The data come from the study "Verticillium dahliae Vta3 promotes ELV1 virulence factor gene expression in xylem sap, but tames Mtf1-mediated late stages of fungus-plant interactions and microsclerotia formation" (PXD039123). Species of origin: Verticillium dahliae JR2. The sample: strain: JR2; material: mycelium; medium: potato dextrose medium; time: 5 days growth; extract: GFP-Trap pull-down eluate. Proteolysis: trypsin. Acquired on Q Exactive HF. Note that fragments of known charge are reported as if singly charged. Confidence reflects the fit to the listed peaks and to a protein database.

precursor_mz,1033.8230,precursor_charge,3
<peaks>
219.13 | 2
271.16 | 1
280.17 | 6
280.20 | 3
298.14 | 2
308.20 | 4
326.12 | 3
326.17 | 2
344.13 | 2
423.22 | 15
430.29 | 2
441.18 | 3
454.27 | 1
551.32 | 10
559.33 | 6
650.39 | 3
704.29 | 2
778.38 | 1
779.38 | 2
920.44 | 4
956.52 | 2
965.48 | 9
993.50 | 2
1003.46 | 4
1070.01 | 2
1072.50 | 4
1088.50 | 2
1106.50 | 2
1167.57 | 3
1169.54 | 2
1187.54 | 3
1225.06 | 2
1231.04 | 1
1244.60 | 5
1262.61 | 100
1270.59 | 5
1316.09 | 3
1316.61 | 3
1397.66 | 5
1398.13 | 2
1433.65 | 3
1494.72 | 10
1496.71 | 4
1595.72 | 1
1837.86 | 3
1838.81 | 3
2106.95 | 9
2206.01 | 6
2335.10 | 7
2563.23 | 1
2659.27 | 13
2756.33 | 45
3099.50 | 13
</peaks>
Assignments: 271.16 = y4-H2O^2 | 280.17 = y4^2 | 298.14 = internal PAE | 308.20 = internal PPL | 326.12 = b3-H2O | 326.17 = internal PLD | 344.13 = b3 | 423.22 = internal PPLD | 430.29 = y3 | 441.18 = b4 | 454.27 = internal PLDK | 551.32 = internal PPLDK | 559.33 = y4 | 650.39 = internal PPLDKV | 779.38 = b14-H2O^2 | 965.48 = y8 | 993.50 = b9 | 1003.46 = b18^2 | 1167.57 = y20^2 | 1225.06 = y21^2 | 1244.60 = y11-H2O | 1262.61 = y11 | 1837.86 = b16 | 2106.95 = y18 | 2206.01 = b20 | 2659.27 = y23 | 2756.33 = y24
Shortlist:
- C[+39.9949]TVPPLDKVTGFYNFDPAEAGYDEVRR 0.40
Measured neutral mass: 3098.447 Da